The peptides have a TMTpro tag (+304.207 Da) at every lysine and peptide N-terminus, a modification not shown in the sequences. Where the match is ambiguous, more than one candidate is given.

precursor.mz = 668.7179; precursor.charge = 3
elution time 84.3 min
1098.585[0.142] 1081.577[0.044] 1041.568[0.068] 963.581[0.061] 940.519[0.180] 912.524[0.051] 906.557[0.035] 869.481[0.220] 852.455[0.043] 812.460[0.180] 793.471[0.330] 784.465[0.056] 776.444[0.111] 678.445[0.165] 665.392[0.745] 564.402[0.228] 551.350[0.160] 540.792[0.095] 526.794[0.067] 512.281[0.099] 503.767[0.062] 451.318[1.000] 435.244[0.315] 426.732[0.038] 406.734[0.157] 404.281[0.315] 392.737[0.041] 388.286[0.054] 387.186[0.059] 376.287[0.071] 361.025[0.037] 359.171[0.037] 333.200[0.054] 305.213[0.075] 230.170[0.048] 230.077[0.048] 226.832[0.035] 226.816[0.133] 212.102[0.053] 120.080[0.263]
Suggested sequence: VFNFGATGIDNIK
Match probability: 0.99
Modifications: only the fixed ones; Chemical formula: C80[13C]14H148N18[15N]4O25; Calculated mass: 2003.1337 Da; Cleavages seen: 12 of 12; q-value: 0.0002; Neutral mass: 2003.132 Da; Residues the ladder does not order: none
Peak annotations: 451.318: y1, 665.392: b3, 793.471: y4, 404.281: b1, 120.080: imm F, 564.402: y2, 869.481: b5, 940.519: b6, 812.460: b4, 678.445: y3, 551.350: b2, 1098.585: b8, 776.444: y4-NH3, 305.213: cleaved tag, 376.287: a1, 1041.568: b7, 963.581: y6, 387.186: internal TGID, 784.465: a4, 912.524: a6, 230.077: internal DN, 852.455: b5-NH3, 906.557: y5

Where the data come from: The sample is from Bdellovibrio bacteriovorus HD100. Digested with trypsin. Tandem mass spectra were obtained on Orbitrap Fusion Lumos.